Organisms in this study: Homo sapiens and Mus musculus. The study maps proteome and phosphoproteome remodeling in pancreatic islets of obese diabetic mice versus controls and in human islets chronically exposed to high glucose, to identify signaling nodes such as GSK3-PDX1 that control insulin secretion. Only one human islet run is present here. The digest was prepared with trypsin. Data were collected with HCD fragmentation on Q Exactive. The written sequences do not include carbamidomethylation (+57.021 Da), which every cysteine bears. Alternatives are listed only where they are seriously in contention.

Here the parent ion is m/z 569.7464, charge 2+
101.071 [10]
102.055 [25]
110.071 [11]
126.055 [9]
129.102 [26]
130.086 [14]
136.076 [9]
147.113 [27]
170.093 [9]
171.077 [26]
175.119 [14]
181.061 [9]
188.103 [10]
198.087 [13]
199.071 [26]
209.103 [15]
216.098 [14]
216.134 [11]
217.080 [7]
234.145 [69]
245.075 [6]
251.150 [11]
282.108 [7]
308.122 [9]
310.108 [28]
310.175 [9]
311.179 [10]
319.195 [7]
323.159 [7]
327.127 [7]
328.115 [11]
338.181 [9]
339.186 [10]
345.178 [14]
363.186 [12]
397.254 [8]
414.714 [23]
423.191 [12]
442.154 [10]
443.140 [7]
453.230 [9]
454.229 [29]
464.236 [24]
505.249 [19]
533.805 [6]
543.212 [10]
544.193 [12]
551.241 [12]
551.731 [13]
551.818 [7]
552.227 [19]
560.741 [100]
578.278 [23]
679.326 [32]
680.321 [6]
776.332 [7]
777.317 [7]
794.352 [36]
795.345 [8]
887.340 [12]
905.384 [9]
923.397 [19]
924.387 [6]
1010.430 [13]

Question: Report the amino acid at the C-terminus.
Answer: K (lysine).

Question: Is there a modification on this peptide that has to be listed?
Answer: No, there is none to report.

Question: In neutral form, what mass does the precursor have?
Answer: The expression (m/z − 1.00728) × 2 evaluates to 1137.478 Da.

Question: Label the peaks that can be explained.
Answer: 101.071 a1 | 102.055 immonium E | 129.102 y1-H2O | 130.086 y1-NH3 | 147.113 y1 | 188.103 a2 | 198.087 b2-H2O | 199.071 b2-NH3 | 216.098 b2 | 216.134 y2-H2O | 217.080 int SE | 234.145 y2 | 245.075 int ED | 327.127 b3-H2O | 328.115 b3-NH3 | 345.178 y3-H2O | 363.186 y3 | 442.154 b4-H2O | 443.140 b4-NH3 | 464.236 y4 | 544.193 b5-NH3 | 560.741 precursor-H2O^2+ | 578.278 y5 | 679.326 y6 | 794.352 y7 | 887.340 b8-H2O | 905.384 y8-H2O | 923.397 y8 | 1010.430 y9

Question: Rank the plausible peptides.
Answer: QSEDTNTESK
Posterior probability: 99%
Also possible: nothing close

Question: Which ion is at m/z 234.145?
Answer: Peak m/z 234.145 -> y2: the last 2 residues (SK), charge 1+.

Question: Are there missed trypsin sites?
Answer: No, none.